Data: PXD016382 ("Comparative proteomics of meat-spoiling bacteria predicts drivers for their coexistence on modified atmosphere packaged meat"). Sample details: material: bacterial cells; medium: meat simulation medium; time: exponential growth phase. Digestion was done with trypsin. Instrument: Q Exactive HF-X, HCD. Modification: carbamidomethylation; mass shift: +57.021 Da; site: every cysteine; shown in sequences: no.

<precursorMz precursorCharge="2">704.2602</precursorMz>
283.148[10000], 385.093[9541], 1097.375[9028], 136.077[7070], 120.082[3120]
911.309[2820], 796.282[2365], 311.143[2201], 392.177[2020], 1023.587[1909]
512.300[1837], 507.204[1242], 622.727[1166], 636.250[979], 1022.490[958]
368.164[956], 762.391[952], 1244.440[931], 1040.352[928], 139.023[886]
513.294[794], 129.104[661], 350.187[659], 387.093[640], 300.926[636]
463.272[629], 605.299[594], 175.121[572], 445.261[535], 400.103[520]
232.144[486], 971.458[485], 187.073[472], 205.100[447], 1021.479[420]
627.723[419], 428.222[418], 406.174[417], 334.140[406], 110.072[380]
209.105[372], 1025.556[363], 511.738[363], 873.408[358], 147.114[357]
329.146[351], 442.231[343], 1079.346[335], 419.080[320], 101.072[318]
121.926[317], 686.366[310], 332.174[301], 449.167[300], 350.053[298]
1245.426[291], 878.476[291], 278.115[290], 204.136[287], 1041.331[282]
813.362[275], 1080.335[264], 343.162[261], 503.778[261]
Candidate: YFGEDCEDCGR - 99%
PTMs: only the fixed ones; Theoretical neutral mass: 1406.4867 Da; Intensity explained: 59%; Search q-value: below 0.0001; From protein: DNA helicase RecQ (recQ, A0A7Z8G3H6); Position in protein: 382-392; Organism: Carnobacterium divergens; Observed mass: 1406.506 Da
Peak assignments: imm F 120.082, imm Y 136.077, y1 175.121, internal GE 187.073, internal FG 205.100, y2 232.144, a2 283.148, b2 311.143, b3 368.164, y3 392.177, y4 507.204, y10^2 622.727, y5 636.250, y6 796.282, y7 911.309, y8 1040.352, y9 1097.375, y10 1244.440